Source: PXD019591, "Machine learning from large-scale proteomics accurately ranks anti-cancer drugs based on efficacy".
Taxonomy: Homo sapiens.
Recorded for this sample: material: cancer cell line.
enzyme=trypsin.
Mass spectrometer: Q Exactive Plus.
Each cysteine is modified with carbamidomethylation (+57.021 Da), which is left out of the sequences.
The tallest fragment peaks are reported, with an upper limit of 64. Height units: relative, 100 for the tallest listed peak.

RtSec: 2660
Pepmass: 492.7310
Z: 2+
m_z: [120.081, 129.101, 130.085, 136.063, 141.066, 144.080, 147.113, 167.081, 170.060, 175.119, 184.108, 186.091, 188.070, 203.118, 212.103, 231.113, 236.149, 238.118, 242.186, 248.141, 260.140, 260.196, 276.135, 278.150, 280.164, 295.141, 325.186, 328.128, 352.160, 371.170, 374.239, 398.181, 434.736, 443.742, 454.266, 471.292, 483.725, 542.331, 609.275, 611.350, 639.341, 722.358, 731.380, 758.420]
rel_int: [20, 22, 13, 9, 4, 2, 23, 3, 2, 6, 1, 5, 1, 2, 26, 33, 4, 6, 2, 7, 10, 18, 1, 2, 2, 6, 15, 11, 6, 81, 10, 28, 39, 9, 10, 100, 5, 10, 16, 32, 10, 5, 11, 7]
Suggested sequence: QFS(ph)APNLK (very strong, 99%)
Molecular formula: C41H66N11O15P; Calculated mass: 983.4477 Da; Precursor mass error: -0.3 ppm; Explained intensity: 53%; Backbone bonds with an ion: 6 of 7; Organism: Homo sapiens; Neutral mass: 983.447 Da
Fragment assignments: 471.292 is y4 | 611.350 is y6-H3PO4 | 212.103 is internal PN | 147.113 is y1 | 129.101 is y1-H2O | 120.081 is imm F | 260.196 is y2 | 325.186 is internal PNL | 130.085 is y1-NH3 | 454.266 is y4-NH3 | 542.331 is y5 | 374.239 is y3 | 443.742 is precursor-H3PO4++ | 248.141 is a2 | 758.420 is y7-H3PO4 | 483.725 is precursor-H2O++ | 236.149 is y4++ | 242.186 is y2-H2O | 184.108 is internal PN-CO | 276.135 is b2